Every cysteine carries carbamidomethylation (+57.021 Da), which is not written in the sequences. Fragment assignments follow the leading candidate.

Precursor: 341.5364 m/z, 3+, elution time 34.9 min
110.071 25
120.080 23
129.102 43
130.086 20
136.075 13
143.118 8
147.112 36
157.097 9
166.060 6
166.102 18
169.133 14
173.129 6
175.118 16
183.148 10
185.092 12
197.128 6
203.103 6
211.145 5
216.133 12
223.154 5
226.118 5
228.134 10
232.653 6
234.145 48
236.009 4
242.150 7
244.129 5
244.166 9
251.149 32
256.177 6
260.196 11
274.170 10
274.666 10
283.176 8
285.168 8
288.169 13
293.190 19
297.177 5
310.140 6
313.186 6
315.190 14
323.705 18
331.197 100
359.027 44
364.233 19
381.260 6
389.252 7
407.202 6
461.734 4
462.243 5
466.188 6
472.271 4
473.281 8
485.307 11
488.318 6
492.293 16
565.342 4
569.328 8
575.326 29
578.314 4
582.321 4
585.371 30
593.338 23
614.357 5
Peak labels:
  147.112 y1 +K
  234.145 y2 +S
  331.197 y3 +P
  166.102 y3++
  251.149 b2 +LH
  364.233 b3 +L
  492.293 b4 +Q
  593.338 b5 +T
  129.102 y1-H2O
  130.086 y1-NH3
  216.133 y2-H2O
  313.186 y3-H2O
  157.097 y3-H2O++
  575.326 b5-H2O
  288.169 b5-H2O++
  223.154 a2
  565.342 a5
  169.133 int(VP-CO)
  185.092 int(PS)
  197.128 int(VP)
  242.150 int(LQ)
  110.071 Imm-H
Rank 1: LHLQTVPSK - very strong
Modifications: none
Calculated mass: 1021.5920 Da
Precursor error: -4.5 ppm
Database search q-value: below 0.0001
Residues the ladder does not order: L1-H2

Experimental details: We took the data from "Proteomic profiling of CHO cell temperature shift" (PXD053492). The sample was prepared from Cricetulus griseus. Sample conditions: strain: CHO-K1 (monoclonal antibody producing); material: cells; medium: SFM-II; treatment: temperature shift to 31 °C. The digestion used trypsin. Peptides were fragmented with HCD and the spectra were recorded on Orbitrap Eclipse.